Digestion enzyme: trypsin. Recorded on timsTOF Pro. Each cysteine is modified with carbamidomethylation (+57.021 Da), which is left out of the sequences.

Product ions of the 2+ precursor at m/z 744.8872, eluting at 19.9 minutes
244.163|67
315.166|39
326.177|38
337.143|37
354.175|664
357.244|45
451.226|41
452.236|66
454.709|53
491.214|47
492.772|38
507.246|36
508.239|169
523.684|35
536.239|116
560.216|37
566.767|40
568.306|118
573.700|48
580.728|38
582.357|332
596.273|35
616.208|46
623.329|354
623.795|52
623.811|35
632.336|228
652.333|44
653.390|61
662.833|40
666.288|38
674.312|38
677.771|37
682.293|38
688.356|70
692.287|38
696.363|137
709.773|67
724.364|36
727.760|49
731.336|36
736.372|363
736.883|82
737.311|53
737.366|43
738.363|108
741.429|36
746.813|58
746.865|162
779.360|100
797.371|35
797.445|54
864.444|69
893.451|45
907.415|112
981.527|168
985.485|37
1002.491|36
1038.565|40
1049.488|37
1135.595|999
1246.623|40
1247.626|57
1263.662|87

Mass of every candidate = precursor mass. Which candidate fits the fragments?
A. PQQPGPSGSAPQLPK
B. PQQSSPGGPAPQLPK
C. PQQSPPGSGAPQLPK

PQQPGPSGSAPQLPK, candidate A. Totals of matched b and y ions: 15 for A, 11 for B and 13 for C.

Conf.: near certain, 99%
What each peak is: y2 +PK = 244.163 | y3 +L = 357.244 | y5 +PQ = 582.357 | y6 +A = 653.390 | y8 +GS = 797.445 | y10 +PS = 981.527 | y11 +G = 1038.565 | y12 +P = 1135.595 | y12(2+) = 568.306 | y13 +Q = 1263.662 | y13(2+) = 632.336 | y14(2+) +Q = 696.363 | b3 +PQQ = 354.175 | b4 +P = 451.226 | b5 +G = 508.239 | b10 = 907.415 | y13-NH3 = 1246.623 | y13-H2O(2+) = 623.329 | y13-NH3(2+) = 623.811 | b3-NH3 = 337.143 | b5-NH3 = 491.214 | b7-H2O = 674.312 | b8-H2O = 731.336 | a3 = 326.177 | precursor-NH3(2+) = 736.372 | y13-NH3 M+1 = 1247.626